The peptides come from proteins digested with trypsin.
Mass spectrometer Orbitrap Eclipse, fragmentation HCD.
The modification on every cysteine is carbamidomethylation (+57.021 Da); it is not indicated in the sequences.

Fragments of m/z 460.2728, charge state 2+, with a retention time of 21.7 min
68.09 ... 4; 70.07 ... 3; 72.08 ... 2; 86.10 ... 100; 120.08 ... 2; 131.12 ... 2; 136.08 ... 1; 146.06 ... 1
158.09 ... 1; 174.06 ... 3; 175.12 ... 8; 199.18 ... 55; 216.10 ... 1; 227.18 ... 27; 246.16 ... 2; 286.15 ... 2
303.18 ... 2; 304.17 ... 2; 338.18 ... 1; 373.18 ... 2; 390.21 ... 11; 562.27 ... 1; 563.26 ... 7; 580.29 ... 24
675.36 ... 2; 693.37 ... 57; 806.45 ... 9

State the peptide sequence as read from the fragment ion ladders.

With m/z 460.2728 and charge 2+, the precursor has a neutral mass of 918.531 Da.

y ladder, read from the C-terminal end, beginning with water plus a proton (19.018):
y1 175.12: +156.10 = R
y2 303.18: +128.06 = Q
y3 390.21: +87.03 = S
y4 580.29: +190.08 = W(+3.99)
y5 693.37: +113.08 = L/I
y6 806.45: +113.08 = L/I
From the final y ion to the full peptide (MH+): 113.09 = L/I

The peptide LLLW(kyn)SQR is the match, with a theoretical mass of 918.529 Da. The masses do not tell L from I, so that choice is not read from the ladders.

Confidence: probable
Fragment assignments:
86.10  immonium L/I
158.09  y1-17
175.12  y1
199.18  a2
216.10  internal SQ
227.18  b2
286.15  y2-17
303.18  y2
304.17  internal LW(kyn)
338.18  y5-18(2+)
373.18  y3-17
390.21  y3
562.27  y4-18
563.26  y4-17
580.29  y4
675.36  y5-18
693.37  y5
806.45  y6